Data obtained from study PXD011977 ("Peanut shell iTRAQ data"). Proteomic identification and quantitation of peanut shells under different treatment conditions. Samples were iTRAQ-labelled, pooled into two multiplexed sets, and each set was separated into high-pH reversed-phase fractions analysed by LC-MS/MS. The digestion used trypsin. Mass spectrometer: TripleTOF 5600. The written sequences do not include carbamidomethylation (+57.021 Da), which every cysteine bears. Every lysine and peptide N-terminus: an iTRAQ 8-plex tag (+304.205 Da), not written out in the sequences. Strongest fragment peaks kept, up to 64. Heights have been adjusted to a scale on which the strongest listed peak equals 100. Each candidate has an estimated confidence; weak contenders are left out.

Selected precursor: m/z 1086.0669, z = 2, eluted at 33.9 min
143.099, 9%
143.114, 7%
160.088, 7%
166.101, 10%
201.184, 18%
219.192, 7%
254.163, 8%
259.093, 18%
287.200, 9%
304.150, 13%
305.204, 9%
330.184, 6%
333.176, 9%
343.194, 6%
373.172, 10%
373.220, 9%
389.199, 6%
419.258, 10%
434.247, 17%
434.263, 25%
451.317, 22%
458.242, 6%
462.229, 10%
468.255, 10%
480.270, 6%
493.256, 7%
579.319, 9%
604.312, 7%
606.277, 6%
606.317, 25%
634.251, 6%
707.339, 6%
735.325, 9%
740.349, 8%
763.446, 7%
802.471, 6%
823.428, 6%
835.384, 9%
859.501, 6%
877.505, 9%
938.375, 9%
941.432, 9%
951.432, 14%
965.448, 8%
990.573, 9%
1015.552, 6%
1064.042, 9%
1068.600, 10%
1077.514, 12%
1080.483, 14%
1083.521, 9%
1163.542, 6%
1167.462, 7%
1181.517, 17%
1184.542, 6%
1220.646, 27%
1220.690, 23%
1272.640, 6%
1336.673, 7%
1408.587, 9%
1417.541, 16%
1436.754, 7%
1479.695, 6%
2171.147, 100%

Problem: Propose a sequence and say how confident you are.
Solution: EGDETDETLNAIVFTGR
Confidence: confident, 99%

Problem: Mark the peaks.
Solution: 434.26 (b1), 480.27 (y4), 579.32 (y5), 606.32 (b3), 763.45 (y7), 859.50 (y8-H2O), 877.51 (y8), 951.43 (b6), 990.57 (y9), 1077.51 (precursor-NH3 2+), 1080.48 (b7), 1181.52 (b8), 1220.65 (y11), 1436.75 (y13), 1479.70 (b11)